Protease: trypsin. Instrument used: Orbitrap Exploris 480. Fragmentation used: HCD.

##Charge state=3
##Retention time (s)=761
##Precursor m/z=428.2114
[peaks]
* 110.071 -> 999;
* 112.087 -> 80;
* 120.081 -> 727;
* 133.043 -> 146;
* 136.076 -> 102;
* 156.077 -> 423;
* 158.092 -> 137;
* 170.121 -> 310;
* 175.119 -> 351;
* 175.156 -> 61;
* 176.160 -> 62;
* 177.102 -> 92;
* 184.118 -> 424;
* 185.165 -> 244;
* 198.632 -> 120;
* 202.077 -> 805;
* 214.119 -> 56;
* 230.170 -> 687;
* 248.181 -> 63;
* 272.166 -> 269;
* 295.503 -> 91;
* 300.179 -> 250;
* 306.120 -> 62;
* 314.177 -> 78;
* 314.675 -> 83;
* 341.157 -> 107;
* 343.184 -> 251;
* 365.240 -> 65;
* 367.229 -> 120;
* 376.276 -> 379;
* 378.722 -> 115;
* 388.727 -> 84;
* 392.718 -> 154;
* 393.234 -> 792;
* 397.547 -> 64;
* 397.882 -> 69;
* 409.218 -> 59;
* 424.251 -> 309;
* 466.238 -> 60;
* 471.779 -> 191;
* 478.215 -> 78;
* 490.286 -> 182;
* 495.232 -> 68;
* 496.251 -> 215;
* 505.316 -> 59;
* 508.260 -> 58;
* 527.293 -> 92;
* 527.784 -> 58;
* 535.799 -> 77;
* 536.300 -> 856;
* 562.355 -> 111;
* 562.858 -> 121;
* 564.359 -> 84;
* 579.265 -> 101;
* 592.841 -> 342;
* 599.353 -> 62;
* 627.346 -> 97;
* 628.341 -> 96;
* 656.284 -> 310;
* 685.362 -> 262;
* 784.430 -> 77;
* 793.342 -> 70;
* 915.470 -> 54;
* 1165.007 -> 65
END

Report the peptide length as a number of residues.
8 residues in total.

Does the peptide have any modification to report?
Yes, this peptide carries a TMT 6/10/11-plex tag on the N-terminus and carbamidomethylation on C4.

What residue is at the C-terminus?
Arginine, R.

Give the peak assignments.
175.12  y1
409.22  y3
496.25  y4
656.28  y5
793.34  y6
393.23  b1
490.29  b2
627.35  b3
314.18  b3++
158.09  y1-NH3
365.24  a1
599.35  a3
110.07  immonium H
112.09  immonium R-NH3
133.04  immonium C(cam)
136.08  immonium Y
230.17  whole tag

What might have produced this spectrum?
(+229.16)-YPHC(+57.02)SYAR
Conf.: 99%
Competing matches: none close

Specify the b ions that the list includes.
b1, b2 and b3.

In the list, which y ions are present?
y1, y3, y4, y5 and y6.

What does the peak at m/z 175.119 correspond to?
m/z 175.119: y1, the last residue (R), charge 1+.